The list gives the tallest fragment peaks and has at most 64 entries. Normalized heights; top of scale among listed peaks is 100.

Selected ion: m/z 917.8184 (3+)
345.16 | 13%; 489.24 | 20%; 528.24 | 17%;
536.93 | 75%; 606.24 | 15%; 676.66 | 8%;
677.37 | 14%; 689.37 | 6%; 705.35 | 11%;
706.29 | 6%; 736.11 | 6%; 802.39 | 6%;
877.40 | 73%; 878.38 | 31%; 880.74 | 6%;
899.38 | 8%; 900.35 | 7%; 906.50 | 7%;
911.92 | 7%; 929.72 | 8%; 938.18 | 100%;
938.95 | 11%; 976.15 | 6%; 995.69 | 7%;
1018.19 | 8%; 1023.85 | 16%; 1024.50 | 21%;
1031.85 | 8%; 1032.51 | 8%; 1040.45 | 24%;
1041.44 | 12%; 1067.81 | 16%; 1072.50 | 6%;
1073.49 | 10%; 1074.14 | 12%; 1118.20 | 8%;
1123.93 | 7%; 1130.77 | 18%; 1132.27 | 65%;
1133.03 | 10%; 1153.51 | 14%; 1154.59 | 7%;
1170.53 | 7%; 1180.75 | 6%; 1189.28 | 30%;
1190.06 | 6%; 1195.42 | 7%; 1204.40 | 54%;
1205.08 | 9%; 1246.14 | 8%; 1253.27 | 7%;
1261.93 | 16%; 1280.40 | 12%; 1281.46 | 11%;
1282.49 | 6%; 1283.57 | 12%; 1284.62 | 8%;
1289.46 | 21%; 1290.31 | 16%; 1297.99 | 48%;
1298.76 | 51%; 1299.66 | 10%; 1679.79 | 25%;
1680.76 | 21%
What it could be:
- [TMT6plex]-DFNVGDYIQAVLDRNLAENISR [confident, 99%]
Molecular formula: C117[13C]4H192N33[15N]O39
Calculated mass: 2750.4190 Da
Precursor error: +5.2 ppm
Matched intensity: 68%
Protein: Glycogen phosphorylase, liver form (PYGL, P06737)
Precursor neutral mass: 2750.433 Da
Residues whose order the peaks leave open: A10-D13, R14-N15
Marked peaks:
345.16	b1
489.24	y4
536.93	y9^2
606.24	b3
689.37	y6
705.35	b4
706.29	b4 13C
736.11	y13^2
802.39	y7
877.40	b6
878.38	b6 13C
899.38	y8-17
911.92	p-18^3
938.18	y16^2
995.69	y17^2
1024.50	y18^2
1032.51	b16^2
1040.45	b7
1041.44	b7 13C
1067.81	b17^2
1072.50	y9
1073.49	y19^2
1130.77	y20^2
1132.27	b18^2
1153.51	b8
1154.59	b8 13C
1170.53	y10-17
1189.28	b19^2
1204.40	y21^2
1246.14	b20^2
1280.40	b21-18^2
1289.46	b21^2
1679.79	b13
1680.76	b13 13C

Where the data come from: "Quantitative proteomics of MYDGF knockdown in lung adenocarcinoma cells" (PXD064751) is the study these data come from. Organism of origin: Homo sapiens. Enzyme: trypsin. Spectra from Orbitrap Fusion Lumos, fragmentation method CID. Fragment m/z values are accurate only to about 0.5.